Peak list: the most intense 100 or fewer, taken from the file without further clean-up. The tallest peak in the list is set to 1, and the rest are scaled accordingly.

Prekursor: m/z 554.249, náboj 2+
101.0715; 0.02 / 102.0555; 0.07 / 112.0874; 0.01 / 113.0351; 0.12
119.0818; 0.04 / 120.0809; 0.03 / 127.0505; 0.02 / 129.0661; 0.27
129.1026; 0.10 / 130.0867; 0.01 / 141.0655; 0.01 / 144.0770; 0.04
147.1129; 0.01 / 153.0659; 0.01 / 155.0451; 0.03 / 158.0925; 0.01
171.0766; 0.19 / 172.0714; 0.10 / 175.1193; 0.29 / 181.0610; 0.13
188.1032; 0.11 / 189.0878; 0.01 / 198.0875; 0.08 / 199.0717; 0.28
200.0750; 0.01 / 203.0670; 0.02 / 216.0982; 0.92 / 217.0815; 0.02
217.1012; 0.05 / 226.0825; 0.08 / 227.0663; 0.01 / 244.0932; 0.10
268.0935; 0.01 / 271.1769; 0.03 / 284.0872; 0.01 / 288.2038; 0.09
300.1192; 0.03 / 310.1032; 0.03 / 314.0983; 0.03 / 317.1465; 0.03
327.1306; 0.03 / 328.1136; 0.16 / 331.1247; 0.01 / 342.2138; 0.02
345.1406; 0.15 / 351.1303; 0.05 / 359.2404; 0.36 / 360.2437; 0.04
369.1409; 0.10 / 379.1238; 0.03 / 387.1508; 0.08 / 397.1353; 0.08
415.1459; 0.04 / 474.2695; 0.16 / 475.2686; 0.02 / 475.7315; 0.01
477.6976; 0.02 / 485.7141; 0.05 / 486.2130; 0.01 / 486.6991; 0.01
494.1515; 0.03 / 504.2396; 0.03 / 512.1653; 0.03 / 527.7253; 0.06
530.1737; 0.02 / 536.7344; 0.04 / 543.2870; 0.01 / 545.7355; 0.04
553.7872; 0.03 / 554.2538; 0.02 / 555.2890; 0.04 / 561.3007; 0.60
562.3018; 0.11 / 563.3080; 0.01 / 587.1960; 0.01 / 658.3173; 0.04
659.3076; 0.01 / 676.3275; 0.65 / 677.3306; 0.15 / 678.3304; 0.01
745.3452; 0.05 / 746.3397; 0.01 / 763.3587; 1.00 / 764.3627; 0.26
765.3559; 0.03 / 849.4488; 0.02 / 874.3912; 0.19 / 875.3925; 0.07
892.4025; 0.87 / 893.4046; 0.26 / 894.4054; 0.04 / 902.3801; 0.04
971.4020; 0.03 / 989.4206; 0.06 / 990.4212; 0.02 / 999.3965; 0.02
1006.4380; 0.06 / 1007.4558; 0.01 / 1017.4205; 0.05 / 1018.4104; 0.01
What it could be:
1. TNESDSDALR | high, 99%
Modified residues: none | Intensity explained: 78% | Backbone bonds with an ion: 9 of 9 | From protein: Leucine-rich repeat and coiled-coil domain-containing protein 1 (LRRCC1, Q9C099) | Species: Homo sapiens | Neutral mass: 1106.483 Da | Order not shown by the fragments: none
Assigned peaks:
763.3587	y(7)
216.0982	b(2)
892.4025	y(8)
676.3275	y(6)
561.3007	y(5)
359.2404	y(3)
175.1193	y(1)
199.0717	b(2)-NH3
893.4046	y(8) iso1
764.3627	y(7) iso1
874.3912	y(8)-H2O
328.1136	b(3)-NH3
474.2695	y(4)
677.3306	y(6) iso1
345.1406	b(3)
188.1032	a(2)
562.3018	y(5) iso1
244.0932	NE internal
288.2038	y(2)
198.0875	b(2)-H2O
226.0825	NE-H2O internal
102.0555	imm(E)
875.3925	y(8)-H2O iso1
989.4206	y(9)-NH3
1006.4380	y(9)
217.1012	b(2) iso1
745.3452	y(7)-H2O
894.4054	y(8) iso2
545.7355	p-NH3++
360.2437	y(3) iso1
658.3173	y(6)-H2O
415.1459	b(4)-NH3
327.1306	b(3)-H2O
271.1769	y(2)-NH3
317.1465	a(3)
342.2138	y(3)-NH3
990.4212	y(9)-NH3 iso1
530.1737	b(5)-NH3
203.0670	SD internal
475.2686	y(4) iso1
217.0815	ES internal
554.2538	p++
112.0874	imm(R-NH3)
158.0925	y(1)-NH3
543.2870	y(5)-H2O
189.0878	ES-CO internal
563.3080	y(5) iso2
678.3304	y(6) iso2
200.0750	b(2)-NH3 iso1
331.1247	NES internal

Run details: The biological source of the sample is Homo sapiens. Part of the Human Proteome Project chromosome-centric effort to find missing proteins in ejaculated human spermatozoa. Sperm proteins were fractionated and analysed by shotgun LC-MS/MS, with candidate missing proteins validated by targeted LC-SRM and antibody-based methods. The sample: material: ejaculated spermatozoa. The protease used was trypsin. Dissociation method: HCD.